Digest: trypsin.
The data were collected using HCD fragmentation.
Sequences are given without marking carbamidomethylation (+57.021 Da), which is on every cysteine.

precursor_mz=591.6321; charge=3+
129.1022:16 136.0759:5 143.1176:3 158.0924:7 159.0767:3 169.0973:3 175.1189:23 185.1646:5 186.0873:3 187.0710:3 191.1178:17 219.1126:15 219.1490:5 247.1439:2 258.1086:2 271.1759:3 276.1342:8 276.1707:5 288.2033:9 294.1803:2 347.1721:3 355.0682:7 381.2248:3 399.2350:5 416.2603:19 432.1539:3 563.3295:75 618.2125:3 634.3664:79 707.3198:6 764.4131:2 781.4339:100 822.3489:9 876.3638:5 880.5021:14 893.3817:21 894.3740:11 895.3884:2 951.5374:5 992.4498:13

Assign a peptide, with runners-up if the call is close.
FKDMNADAVFAFQLR
Match confidence: 95%

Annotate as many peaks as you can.
175.12: y1
288.20: y2
416.26: y3
563.33: y4
634.37: y5
781.43: y6
880.50: y7
951.54: y8
276.17: b2
707.32: b6
822.35: b7
893.38: b8
992.45: b9
158.09: y1-NH3
271.18: y2-NH3
399.24: y3-NH3
764.41: y6-NH3
159.08: internal-AD-CO
186.09: internal-NA
187.07: internal-AD
191.12: internal-FA-CO
219.11: internal-FA
219.15: internal-VF-CO
247.14: internal-VF
258.11: internal-ADA
276.13: internal-FQ
347.17: internal-AFQ
432.15: internal-DMNA

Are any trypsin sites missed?
After K2; 1 in total.

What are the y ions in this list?
y1, y2, y3, y4, y5, y6, y7 and y8.

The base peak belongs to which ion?
Assignment for m/z 781.4339: y6, i.e. the last 6 residues (FAFQLR), charge 1+.